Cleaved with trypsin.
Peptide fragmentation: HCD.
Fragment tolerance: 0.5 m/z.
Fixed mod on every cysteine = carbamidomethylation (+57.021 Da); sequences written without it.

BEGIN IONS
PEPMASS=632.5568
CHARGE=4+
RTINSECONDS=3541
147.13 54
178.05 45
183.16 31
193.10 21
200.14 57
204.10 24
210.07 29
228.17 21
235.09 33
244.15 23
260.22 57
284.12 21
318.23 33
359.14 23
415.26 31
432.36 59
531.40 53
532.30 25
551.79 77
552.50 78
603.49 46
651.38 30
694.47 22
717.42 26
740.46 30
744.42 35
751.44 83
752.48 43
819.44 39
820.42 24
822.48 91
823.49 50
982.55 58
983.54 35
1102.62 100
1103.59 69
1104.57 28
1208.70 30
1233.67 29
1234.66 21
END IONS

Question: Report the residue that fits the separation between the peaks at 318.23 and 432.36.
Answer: Observed difference: 114.13. Matching residue: asparagine (N). Residue mass: 114.04.

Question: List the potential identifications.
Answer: AKPGEPHLIDQDMLCAGYVNGNK
Probability: 99%

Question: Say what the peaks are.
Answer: 147.13 y1 | 183.16 b2-17 | 200.14 b2 | 244.15 y2-17 | 318.23 y3 | 359.14 b7^2 | 432.36 y4 | 531.40 y5 | 651.38 b12^2 | 694.47 y6 | 717.42 b7 | 744.42 y20^3 | 751.44 y7 | 752.48 y7 iso1 | 819.44 y22^3 | 822.48 y8 | 823.49 y8 iso1 | 982.55 y9 | 983.54 y9 iso1

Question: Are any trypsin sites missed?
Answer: No missed cleavages.

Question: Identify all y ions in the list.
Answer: y1, y3, y4, y5, y6, y7, y8, y9, y20 and y22.